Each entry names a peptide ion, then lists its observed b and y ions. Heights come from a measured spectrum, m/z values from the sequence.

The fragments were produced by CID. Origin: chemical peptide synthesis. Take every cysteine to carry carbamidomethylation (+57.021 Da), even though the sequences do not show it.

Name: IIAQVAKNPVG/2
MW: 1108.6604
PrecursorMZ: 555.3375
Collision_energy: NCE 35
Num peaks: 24
175.11 4 y2
227.18 69 b2
272.16 332 y3
298.21 32 b3
386.20 81 y4
406.73 30 y8 2+
419.76 92 b8 2+
426.27 60 b4
442.25 99 y9 2+
468.29 776 b9 2+
498.80 26 y10 2+
514.30 119 y5
517.82 999 b10 2+
525.34 254 b5
585.34 336 y6
596.38 138 b6
684.40 113 y7
724.47 104 b7
812.46 54 y8
838.51 642 b8
883.50 148 y9
935.57 2 b9
996.58 1 y10
1034.64 1 b10

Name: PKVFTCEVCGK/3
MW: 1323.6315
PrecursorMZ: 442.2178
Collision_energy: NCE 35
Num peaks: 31
147.11 19 y1
163.12 1 b3 2+
204.13 132 y2
226.15 108 b2
232.12 50 y4 2+
236.65 29 b4 2+
287.17 101 b5 2+
296.64 7 y5 2+
325.22 54 b3
364.16 509 y3
367.19 126 b6 2+
376.66 385 y6 2+
427.18 161 y7 2+
431.71 300 b7 2+
463.23 957 y4
472.29 197 b4
481.24 50 b8 2+
500.71 46 y8 2+
550.25 76 y9 2+
561.26 21 b9 2+
573.34 123 b5
589.77 26 b10 2+
592.28 999 y5
614.30 433 y10 2+
733.37 49 b6
752.31 314 y6
853.35 52 y7
862.41 70 b7
961.48 21 b8
1000.42 7 y8
1099.49 6 y9

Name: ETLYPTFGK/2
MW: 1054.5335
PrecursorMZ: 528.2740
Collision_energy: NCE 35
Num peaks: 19
204.13 6 y2
226.63 1 y4 2+
231.10 9 b2
275.16 1 y5 2+
344.18 11 b3
351.20 7 y3
356.69 8 y6 2+
413.23 13 y7 2+
452.25 10 y4
463.75 2 y8 2+
507.24 21 b4
549.30 999 y5
604.30 1 b5
705.35 1 b6
712.37 93 y6
825.45 45 y7
852.41 1 b7
909.44 1 b8
926.50 1 y8

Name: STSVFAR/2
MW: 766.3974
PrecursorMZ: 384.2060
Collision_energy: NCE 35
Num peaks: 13
175.12 29 y1
189.09 132 b2
246.16 17 y2
276.12 12 b3
290.17 19 y5 2+
340.69 24 y6 2+
375.19 999 b4
393.22 85 y3
492.29 50 y4
522.26 12 b5
579.32 392 y5
593.29 13 b6
680.37 4 y6

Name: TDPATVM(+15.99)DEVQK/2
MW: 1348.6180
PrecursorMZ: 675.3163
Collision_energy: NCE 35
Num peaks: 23
217.08 5 b2
275.17 5 y2
314.13 2 b3
374.24 7 y3
385.17 13 b4
483.23 3 y8 2+
486.22 24 b5
503.28 24 y4
518.75 1 y9 2+
567.28 999 y10 2+
585.29 27 b6
618.31 14 y5
624.79 10 y11 2+
732.32 10 b7
765.34 55 y6
847.35 7 b8
864.41 42 y7
965.46 53 y8
976.39 10 b9
1036.50 12 y9
1075.46 15 b10
1133.55 26 y10
1203.52 26 b11

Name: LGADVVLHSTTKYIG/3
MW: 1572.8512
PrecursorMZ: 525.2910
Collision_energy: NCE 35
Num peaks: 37
171.11 72 b2
189.12 6 y2
242.15 19 b3
291.17 1 y5 2+
352.19 8 y3
357.18 31 b4
385.21 7 y7 2+
403.23 12 b8 2+
446.75 8 b9 2+
453.74 60 y8 2+
456.25 26 b5
480.28 15 y4
497.27 44 b10 2+
510.28 73 y9 2+
547.80 18 b11 2+
555.31 19 b6
559.81 99 y10 2+
581.33 24 y5
609.35 141 y11 2+
611.84 13 b12 2+
666.86 216 y12 2+
668.40 27 b7
682.38 14 y6
693.37 187 b13 2+
702.38 999 y13 2+
730.89 448 y14 2+
749.92 24 b14 2+
769.41 30 y7
805.46 3 b8
892.49 3 b9
906.47 9 y8
993.54 1 b10
1019.55 3 y9
1094.58 2 b11
1118.62 1 y10
1217.69 1 y11
1222.68 1 b12

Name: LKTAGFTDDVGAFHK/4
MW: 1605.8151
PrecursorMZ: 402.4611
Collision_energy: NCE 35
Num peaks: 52
144.42 1 y3 3+
147.11 29 y1
168.10 1 y4 3+
172.12 5 b3 2+
187.10 10 y5 3+
207.64 13 b4 2+
216.12 18 y3 2+
220.13 6 y6 3+
236.15 21 b5 2+
242.19 62 b2
251.64 32 y4 2+
258.47 11 y7 3+
280.15 165 y5 2+
284.17 22 y2
296.81 28 y8 3+
309.68 97 b6 2+
329.69 594 y6 2+
330.49 550 y9 3+
343.23 34 b3
360.21 66 b7 2+
379.52 222 y10 3+
387.20 148 y7 2+
414.27 51 b4
422.20 11 y12 3+
431.24 127 y3
444.71 342 y8 2+
455.89 40 y13 3+
471.29 66 b5
475.23 263 b9 2+
487.58 69 b14 3+
495.24 999 y9 2+
498.58 366 y14 3+
502.28 91 y4
524.77 14 b10 2+
553.28 39 b11 2+
559.30 298 y5
568.77 110 y10 2+
588.80 181 b12 2+
597.28 99 y11 2+
618.36 103 b6
632.80 13 y12 2+
658.37 23 y6
662.33 2 b13 2+
683.33 27 y13 2+
719.41 7 b7
730.86 1 b14 2+
747.37 2 y14 2+
773.39 12 y7
834.44 2 b8
888.42 4 y8
949.46 3 b9
1048.53 1 b10

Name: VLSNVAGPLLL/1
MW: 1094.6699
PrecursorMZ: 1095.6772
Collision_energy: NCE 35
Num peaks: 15
358.27 1 y3
414.23 7 b4
455.32 47 y4
512.34 136 y5
513.30 24 b5
583.38 130 y6
584.34 59 b6
641.36 70 b7
682.45 23 y7
738.41 10 b8
796.49 38 y8
851.50 231 b9
883.52 119 y9
964.58 999 b10
996.61 9 y10